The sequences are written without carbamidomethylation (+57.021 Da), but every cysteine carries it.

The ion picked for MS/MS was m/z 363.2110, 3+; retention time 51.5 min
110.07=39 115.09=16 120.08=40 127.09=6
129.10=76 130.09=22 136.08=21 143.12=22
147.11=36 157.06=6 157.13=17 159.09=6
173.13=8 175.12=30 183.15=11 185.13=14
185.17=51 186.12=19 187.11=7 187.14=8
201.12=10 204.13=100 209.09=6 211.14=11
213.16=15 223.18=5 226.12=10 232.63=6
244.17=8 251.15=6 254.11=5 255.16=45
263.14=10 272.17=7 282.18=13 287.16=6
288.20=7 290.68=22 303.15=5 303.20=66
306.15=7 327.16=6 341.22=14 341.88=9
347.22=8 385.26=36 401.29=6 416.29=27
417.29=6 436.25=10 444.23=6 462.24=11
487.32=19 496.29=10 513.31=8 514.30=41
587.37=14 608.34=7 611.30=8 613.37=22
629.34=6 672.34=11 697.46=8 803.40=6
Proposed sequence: M[+15.9949]DKPLALVGK
Confidence: firm, 99%
Competing matches: none
Modified residues: oxidation on M1
Formula: C48H86N12O14S
Calculated mass: 1086.6107 Da
Precursor error: +0.4 ppm
Bond coverage: 6 of 9
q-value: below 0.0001
From protein: Cytosol aminopeptidase (DPMN_167154, A0A9D4IYI9)
Precursor neutral mass: 1086.611 Da
Stretches of unproven order: M1-K3, P4-L5
Explained peaks: 129.10 (y1-H2O), 130.09 (y1-NH3), 147.11 (y1), 186.12 (y2-H2O), 187.11 (y2-NH3), 204.13 (y2), 244.17 (y5++), 282.18 (int. PLA), 303.20 (y3), 327.16 (b3-CH4SO), 341.22 (int. ALVG), 341.88 (parent-CH4SO+++), 416.29 (y4), 487.32 (y5), 608.34 (b6-CH4SO), 672.34 (b6), 697.46 (y7)

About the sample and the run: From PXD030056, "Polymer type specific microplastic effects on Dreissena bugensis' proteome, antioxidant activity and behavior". The material is from Dreissena rostriformis bugensis. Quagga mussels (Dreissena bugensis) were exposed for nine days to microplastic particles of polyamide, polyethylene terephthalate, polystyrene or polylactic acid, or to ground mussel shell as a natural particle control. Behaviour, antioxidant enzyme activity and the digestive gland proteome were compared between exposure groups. The sample: material: digestive gland. Proteins were digested with trypsin. These spectra were measured on Q Exactive HF-X.